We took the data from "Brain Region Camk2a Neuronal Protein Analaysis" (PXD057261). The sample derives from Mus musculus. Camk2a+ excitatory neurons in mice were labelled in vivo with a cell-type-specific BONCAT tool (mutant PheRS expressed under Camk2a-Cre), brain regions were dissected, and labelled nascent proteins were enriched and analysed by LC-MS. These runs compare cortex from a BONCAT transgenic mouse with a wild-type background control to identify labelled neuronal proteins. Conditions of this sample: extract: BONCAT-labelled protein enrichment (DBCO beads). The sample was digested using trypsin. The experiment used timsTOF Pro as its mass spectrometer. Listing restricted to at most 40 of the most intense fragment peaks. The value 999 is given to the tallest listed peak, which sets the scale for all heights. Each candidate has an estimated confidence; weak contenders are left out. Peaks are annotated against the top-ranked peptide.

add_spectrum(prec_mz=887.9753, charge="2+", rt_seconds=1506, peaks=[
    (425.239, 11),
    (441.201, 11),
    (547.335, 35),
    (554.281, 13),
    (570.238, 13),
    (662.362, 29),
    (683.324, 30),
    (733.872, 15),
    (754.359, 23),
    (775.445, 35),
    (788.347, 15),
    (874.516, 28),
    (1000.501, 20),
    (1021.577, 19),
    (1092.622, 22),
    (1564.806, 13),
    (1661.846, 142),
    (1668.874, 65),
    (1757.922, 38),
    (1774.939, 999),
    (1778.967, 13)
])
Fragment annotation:
precursor: 1774.939
y14: 1661.846
y4: 547.335
y6: 775.445
b6: 683.324
y5: 662.362
y7: 874.516
b7: 754.359
y9: 1092.622
b9: 1000.501
y8: 1021.577
b5: 554.281
int(PVDEE): 570.238
y13: 1564.806
int(PVDE): 441.201
b4: 425.239
Top candidate: LPVDEEAFVIDFKPR
How sure: 99%
Monoisotopic mass: 1773.9301 Da
Mass error: +3.3 ppm
Share of listed intensity explained: 91%
Cleavages seen: 10 of 14
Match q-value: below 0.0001
Source protein: Peptidyl-glycine alpha-amidating monooxygenase (Pam, P97467)
Location: 85-99
Protein's organism: Mus musculus
Measured neutral mass: 1773.936 Da
Residues the ladder does not order: V3-D4, F12-R15